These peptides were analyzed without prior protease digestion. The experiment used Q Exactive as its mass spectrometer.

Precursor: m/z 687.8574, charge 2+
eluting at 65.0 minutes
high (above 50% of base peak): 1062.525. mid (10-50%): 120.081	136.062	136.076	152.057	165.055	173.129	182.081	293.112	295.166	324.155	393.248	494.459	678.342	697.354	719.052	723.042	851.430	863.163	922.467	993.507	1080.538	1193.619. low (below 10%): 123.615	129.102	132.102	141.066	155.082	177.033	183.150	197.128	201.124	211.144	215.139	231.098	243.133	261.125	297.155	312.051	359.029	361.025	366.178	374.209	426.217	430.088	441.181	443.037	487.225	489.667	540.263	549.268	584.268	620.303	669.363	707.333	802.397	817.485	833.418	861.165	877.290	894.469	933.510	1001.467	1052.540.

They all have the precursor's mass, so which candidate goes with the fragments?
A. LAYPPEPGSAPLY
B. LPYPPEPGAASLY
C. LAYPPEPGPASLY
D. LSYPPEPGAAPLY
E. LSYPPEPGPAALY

Choice B, LPYPPEPGAASLY.

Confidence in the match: 98%
Annotation:
136.076	immonium Y
155.082	int PG
173.129	int SL-CO
182.081	y1
183.150	a2
201.124	int SL
211.144	b2
261.125	int PY
295.166	y2
297.155	int PGAA
324.155	int PPE
374.209	b3
549.268	int PPEPGA
584.268	int PYPPE
669.363	a6
678.342	y7
697.354	b6
833.418	b8-H2O
851.430	b8
894.469	a9
922.467	b9
993.507	b10
1052.540	a11
1062.525	b11-H2O
1080.538	b11
1193.619	b12